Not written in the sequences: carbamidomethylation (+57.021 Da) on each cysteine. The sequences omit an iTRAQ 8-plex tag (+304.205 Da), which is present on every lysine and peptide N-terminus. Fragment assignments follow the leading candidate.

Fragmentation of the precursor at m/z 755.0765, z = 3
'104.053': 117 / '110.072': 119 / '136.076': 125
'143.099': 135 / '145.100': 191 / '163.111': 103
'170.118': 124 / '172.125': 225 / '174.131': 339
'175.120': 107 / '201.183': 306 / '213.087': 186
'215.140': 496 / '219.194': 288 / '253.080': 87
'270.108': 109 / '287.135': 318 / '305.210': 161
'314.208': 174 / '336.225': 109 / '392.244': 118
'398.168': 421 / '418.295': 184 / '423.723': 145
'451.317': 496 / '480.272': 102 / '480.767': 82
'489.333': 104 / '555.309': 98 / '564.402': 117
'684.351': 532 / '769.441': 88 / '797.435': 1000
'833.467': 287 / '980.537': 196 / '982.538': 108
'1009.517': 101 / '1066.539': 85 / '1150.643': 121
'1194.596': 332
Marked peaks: 104.053 [M immonium] | 305.210 [cleaved tag] | 418.295 [b1+] | 451.317 [y1+] | 489.333 [b2+] | 564.402 [y2+] | 833.467 [b5+] | 980.537 [b6+] | 982.538 [y6+] | 1150.643 [b8+]
Best match: IASEQFLGMSSDEIK (prob. 99%)
PTMs: only the fixed ones
Mass error: +2.2 ppm
Matched intensity: 22%
Bonds covered: 8 of 14
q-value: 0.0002
Protein: Flotillin-2 (C7M84_004155, A0A159YJS1)
Protein's organism: Penaeus vannamei

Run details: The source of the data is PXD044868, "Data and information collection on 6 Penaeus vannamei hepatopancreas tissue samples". Organism(s): Penaeus vannamei. Experimental condition: material: hepatopancreas; treatment: white spot syndrome virus infection; time: 12 h post infection. The digestion used trypsin. Spectra from Q Exactive HF.